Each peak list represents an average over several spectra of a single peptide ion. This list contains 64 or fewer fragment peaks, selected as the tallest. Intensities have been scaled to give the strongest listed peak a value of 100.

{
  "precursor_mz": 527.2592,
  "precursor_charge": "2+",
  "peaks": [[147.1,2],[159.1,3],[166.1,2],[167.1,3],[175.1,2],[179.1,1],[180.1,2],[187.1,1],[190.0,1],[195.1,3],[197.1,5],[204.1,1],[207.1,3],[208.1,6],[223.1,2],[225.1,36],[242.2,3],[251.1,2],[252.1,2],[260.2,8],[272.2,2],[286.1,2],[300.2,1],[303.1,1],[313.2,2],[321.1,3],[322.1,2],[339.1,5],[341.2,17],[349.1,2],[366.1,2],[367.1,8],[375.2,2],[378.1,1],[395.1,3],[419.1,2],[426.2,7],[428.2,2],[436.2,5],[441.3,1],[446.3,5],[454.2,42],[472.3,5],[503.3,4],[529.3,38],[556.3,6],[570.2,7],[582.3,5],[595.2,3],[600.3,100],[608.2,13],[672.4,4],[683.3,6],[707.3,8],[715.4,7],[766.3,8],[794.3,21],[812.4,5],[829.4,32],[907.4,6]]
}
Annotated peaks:
| m/z | ion |
|---|---|
| 147.1 | y1 +K |
| 260.2 | y2 +L |
| 446.3 | y3 +W |
| 503.3 | y4 +G |
| 252.1 | y4++ |
| 600.3 | y5 +P |
| 715.4 | y6 +D |
| 829.4 | y7 +N |
| 225.1 | b2 +SH |
| 339.1 | b3 +N |
| 454.2 | b4 +D |
| 608.2 | b6 +PG |
| 794.3 | b7 +W |
| 907.4 | b8 +L |
| 242.2 | y2-H2O |
| 582.3 | y5-H2O |
| 812.4 | y7-NH3 |
| 207.1 | b2-H2O |
| 321.1 | b3-H2O |
| 436.2 | b4-H2O |
| 197.1 | a2 |
| 766.3 | a7 |
| 159.1 | W immonium |
Top hit: SHNDPGWLK
Match confidence: 0.99
Modified residues: none | Formula: C47H68N14O14 | Theoretical neutral mass: 1052.5039 Da | Share of listed intensity explained: 67% | Organism: Rattus norvegicus | Residues the ladder does not order: S1-H2

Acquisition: The sample derives from Rattus norvegicus. MS/MS fragmentation: CID. Low-resolution MS/MS; allow 0.5 m/z on fragment masses.